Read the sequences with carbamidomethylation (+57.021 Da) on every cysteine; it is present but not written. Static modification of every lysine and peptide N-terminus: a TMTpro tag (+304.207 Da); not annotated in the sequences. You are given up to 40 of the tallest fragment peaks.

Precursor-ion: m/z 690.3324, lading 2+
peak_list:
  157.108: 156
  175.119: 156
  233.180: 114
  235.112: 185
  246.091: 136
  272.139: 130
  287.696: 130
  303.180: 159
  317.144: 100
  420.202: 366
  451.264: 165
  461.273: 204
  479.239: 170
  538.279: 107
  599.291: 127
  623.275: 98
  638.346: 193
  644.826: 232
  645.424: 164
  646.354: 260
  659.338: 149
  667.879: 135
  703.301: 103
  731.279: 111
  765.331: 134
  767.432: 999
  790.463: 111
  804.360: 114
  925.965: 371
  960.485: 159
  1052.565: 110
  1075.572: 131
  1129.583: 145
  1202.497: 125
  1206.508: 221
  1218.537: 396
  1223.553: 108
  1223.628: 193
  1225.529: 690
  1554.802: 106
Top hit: YFSEEMNR
Estimated probability: 50%
Fragment ions: 157.11 is y_1-H2O; 175.12 is y_1; 272.14 is y_2-NH3; 420.20 is y_3; 765.33 is y_6

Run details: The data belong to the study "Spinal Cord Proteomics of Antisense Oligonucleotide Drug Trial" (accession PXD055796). The sample under study is from Homo sapiens. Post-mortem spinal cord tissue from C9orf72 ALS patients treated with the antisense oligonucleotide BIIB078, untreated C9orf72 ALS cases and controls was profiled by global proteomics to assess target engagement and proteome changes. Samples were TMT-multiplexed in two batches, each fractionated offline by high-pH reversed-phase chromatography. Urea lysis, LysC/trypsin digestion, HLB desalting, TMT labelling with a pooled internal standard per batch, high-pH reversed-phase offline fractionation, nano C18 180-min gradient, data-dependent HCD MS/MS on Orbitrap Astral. Conditions of this sample: run type: fraction series; material: spinal cord tissue; extract: high-pH reversed-phase peptide fraction; fraction: 58. Digestion was done with trypsin. Setup: Orbitrap Astral, HCD.